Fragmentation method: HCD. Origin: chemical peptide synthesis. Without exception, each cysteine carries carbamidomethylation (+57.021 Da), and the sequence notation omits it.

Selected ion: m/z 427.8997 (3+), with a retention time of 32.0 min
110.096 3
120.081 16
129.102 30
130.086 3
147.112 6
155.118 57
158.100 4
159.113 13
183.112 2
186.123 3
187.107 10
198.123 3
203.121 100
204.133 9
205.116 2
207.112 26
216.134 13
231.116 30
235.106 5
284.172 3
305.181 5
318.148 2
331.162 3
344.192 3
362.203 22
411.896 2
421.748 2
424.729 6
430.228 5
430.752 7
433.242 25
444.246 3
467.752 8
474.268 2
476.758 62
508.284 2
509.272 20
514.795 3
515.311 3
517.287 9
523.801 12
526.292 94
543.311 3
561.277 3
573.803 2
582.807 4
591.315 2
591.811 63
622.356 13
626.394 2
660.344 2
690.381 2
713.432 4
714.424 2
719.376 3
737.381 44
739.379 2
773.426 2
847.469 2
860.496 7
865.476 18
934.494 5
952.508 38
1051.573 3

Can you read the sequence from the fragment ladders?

The precursor at m/z 427.8997 with charge 3+ has a neutral mass of 1280.677 Da.

y series, reading in from the C-terminus, initial value water plus a proton (19.018):
y1 147.112: +128.094 = K
y2 204.133: +57.021 = G
y3 305.181: +101.048 = T
y4 362.203: +57.022 = G
y5 509.272: +147.069 = F
y6 622.356: +113.084 = L/I
y7 737.381: +115.025 = D
y8 865.476: +128.095 = K
y9 952.508: +87.032 = S
y10 1051.573: +99.065 = V
Interval from the last y ion to the full peptide (MH+): 230.11 = a gap, perhaps M + V

b series, N-terminal end first, starting from the mass of a proton (1.007):
b2 231.116: +230.109 = a gap, perhaps E + T, or M + V
b? 660.344: +429.228 = an unread stretch
b? 773.426: +113.082 = L/I

So far the sequence reads [230.109 Da]VSKDLFGTGK, with masses in place of the unread parts. Mass does not tell L from I, so L stands for either.

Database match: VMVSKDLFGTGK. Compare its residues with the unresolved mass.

230.109 = VM (calculated 230.109)
Whole peptide: calculated 1280.680 Da, measured 1280.677.

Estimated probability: 99%
What each peak is: {"203.121": "a2", "526.292": "y10++", "591.811": "y11++", "476.758": "y9++", "737.381": "y7", "952.508": "y9", "231.116": "b2", "129.102": "y1-H2O", "433.242": "y8++", "362.203": "y4", "509.272": "y5", "865.476": "y8", "120.081": "imm. F", "216.134": "int(SK)", "622.356": "y6", "187.107": "y2-NH3", "517.287": "y10-H2O++", "204.133": "y2", "467.752": "y9-H2O++", "147.112": "y1", "424.729": "y8-NH3++", "430.228": "int(VSKD)", "305.181": "y3", "934.494": "y9-H2O", "582.807": "y11-H2O++", "719.376": "y7-H2O", "1051.573": "y10", "186.123": "y2-H2O", "331.162": "int(SKD)", "344.192": "y4-H2O", "444.246": "int(SKDL)", "198.123": "int(SK-H2O)", "130.086": "y1-NH3", "773.426": "b7", "318.148": "int(MVS)", "847.469": "y8-H2O", "660.344": "b6"}